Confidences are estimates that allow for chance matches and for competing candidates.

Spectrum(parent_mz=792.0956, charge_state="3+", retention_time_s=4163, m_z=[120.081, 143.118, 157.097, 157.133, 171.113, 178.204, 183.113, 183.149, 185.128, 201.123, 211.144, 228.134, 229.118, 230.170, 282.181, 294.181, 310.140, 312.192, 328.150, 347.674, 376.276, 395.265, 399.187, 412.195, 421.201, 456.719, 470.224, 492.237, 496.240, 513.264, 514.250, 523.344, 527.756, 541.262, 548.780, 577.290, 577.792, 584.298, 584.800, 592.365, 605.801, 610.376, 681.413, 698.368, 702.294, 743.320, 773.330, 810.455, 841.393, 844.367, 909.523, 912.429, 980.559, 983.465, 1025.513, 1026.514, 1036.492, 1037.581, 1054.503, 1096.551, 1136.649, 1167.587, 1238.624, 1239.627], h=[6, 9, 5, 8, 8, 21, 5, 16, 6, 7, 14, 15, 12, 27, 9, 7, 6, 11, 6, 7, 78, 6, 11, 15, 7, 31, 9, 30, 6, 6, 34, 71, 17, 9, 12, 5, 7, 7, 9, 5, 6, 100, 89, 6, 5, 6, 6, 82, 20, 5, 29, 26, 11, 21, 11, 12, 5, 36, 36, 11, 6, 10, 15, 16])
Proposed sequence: LAPITSDPTEAAAVGAVEASFK(+229.16) (confident)
PTMs: a TMT 6/10/11-plex tag on K22; Molecular formula: C103[13C]4H173N24[15N]O35; Precursor error: +0.8 ppm; Precursor neutral mass: 2373.265 Da
Assignments: 376.276: y1; 523.344: y2; 610.376: y3; 681.413: y4; 810.455: y5; 909.523: y6; 980.559: y7; 1037.581: y8; 1136.649: y9; 185.128: b2; 282.181: b3; 395.265: b4; 698.368: b7; 1025.513: b10; 1096.551: b11; 1167.587: b12; 1238.624: b13; 592.365: y3-H2O; 157.133: a2; 143.118: int AV-CO; 157.097: int VG; 171.113: int AV; 183.149: int PI-CO; 201.123: int VE-CO; 211.144: int PI; 228.134: int AVG; 229.118: int VE; 294.181: int PIT-H2O; 310.140: int PTE-H2O; 312.192: int PIT; 328.150: int PTE; 399.187: int PTEA; 470.224: int PTEAA; 514.250: int PITSD; 541.262: int PTEAAA; 120.081: imm(F); 230.170: whole tag; 1026.514: b10 13C; 1239.627: b13 13C

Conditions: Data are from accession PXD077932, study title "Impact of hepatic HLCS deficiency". Taxon: Mus musculus. The sample: run type: fraction series; material: liver; genotype: Hlcs floxed; time: 24 h fasted; tmt mix: eGFP-injected control and iCre-injected Hlcs liver knockout; fraction: 15. Cleavage enzyme: trypsin. Instrument: Orbitrap Fusion Lumos (fragmentation by HCD).